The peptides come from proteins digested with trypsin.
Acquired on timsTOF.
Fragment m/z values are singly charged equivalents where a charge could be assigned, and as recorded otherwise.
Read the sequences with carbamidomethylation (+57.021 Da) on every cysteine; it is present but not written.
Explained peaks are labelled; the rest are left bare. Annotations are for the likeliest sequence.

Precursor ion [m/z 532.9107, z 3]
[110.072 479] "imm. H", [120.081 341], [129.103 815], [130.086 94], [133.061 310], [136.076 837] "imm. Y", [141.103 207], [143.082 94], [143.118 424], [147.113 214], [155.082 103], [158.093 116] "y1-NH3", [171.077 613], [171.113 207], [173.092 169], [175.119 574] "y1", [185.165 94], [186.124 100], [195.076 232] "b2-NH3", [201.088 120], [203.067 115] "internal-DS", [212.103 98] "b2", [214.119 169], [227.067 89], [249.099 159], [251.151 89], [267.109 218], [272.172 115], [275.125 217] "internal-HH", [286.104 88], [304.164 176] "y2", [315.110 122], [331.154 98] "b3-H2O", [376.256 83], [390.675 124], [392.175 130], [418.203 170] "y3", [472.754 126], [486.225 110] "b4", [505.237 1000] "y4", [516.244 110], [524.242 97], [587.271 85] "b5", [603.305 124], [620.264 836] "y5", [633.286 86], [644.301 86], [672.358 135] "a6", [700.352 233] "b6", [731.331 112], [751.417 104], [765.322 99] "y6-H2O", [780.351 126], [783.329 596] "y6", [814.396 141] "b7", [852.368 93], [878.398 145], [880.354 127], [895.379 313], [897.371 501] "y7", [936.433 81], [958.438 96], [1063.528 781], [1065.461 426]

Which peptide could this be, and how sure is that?
NPHHTLNYDSNER
Assignment confidence: very strong

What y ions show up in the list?
y1, y2, y3, y4, y5, y6 and y7.

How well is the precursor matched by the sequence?
Theory gives m/z 532.9098; the error is then +1.6 ppm.

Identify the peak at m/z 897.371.
m/z 897.371 is due to y7, that is, the last 7 residues (NYDSNER), charge 1+.